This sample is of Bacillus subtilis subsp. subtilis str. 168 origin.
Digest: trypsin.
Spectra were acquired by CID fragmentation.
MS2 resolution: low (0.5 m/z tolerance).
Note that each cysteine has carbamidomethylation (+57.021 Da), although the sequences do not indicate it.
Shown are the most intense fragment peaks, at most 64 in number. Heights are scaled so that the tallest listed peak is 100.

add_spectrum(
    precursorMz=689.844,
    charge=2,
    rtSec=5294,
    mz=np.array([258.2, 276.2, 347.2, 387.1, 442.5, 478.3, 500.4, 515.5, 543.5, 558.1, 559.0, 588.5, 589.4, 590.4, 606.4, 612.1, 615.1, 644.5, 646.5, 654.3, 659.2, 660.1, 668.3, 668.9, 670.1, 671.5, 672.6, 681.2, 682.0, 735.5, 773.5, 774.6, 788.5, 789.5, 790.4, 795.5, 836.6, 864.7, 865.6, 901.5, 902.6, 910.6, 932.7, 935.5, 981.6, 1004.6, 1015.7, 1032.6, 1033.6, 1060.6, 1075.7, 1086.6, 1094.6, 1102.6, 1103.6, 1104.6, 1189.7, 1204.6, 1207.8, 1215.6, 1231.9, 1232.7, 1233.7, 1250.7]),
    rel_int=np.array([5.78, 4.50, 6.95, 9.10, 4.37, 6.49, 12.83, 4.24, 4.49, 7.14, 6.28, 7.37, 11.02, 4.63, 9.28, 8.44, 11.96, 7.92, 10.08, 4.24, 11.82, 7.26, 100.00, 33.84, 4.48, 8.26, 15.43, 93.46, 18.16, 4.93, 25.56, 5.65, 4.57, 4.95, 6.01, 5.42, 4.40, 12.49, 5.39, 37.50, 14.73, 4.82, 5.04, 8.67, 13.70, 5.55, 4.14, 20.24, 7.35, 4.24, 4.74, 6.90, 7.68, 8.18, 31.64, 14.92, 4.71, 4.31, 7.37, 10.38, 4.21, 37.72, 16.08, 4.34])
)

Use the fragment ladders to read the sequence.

At charge 2+, a precursor m/z of 689.844 gives a neutral mass of 1377.673 Da.

y series, C-terminal residue first, counted from water plus a proton (19.018):
y2 276.2: +257.2 = possibly A + W, or C(+57.02) + P, or E + K/Q, or R + T (order not shown)
y3 347.2: +71.0 = A
y4 478.3: +131.1 = M
y5 606.4: +128.1 = K/Q
y6 735.5: +129.1 = E
y7 836.6: +101.1 = T
y8 935.5: +98.9 = V
From the last y ion to the intact peptide (MH+): 443.2 = residues left unassigned

b series | from N-terminus | start H+ (1.007):
b? 543.5: +542.5 = residues left unassigned
b? 644.5: +101.0 = T
b? 773.5: +129.0 = E
b? 901.5: +128.0 = K/Q
b? 1032.6: +131.1 = M
b? 1103.6: +71.0 = A
b? 1232.7: +129.1 = E
From the final b ion to the whole peptide (MH+ minus water): 128.0 = K/Q

Combined: [443.2 Da]VTE(K/Q)MAE(K/Q). These steps give only the mass of each gap.

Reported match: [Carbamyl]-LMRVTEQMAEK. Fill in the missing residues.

443.2: [Carbamyl]-LMR, 443.231 by calculation
Peptide mass: 1377.674 Da (calculated).

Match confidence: fairly confident
Peak annotations: y2 +EK = 276.2 | y3 +A = 347.2 | y4 +M = 478.3 | y5 +Q = 606.4 | y6 +E = 735.5 | y7 +T = 836.6 | y8 +V = 935.5 | y10++ +MR = 612.1 | b4 = 543.5 | b5 +T = 644.5 | b6 +E = 773.5 | b7 +Q = 901.5 | b8 +M = 1032.6 | b9 +A = 1103.6 | b10 +E = 1232.7 | y2-H2O = 258.2 | y5-H2O = 588.5 | y5-NH3 = 589.4 | b9-NH3 = 1086.6 | b10-NH3 = 1215.6 | a4 = 515.5 | a8 = 1004.6 | precursor-H2O++ = 681.2 | y5-NH3 iso1 = 590.4 | b6 iso1 = 774.6 | b7 iso1 = 902.6 | b8 iso1 = 1033.6 | b9 iso1 = 1104.6 | b10 iso1 = 1233.7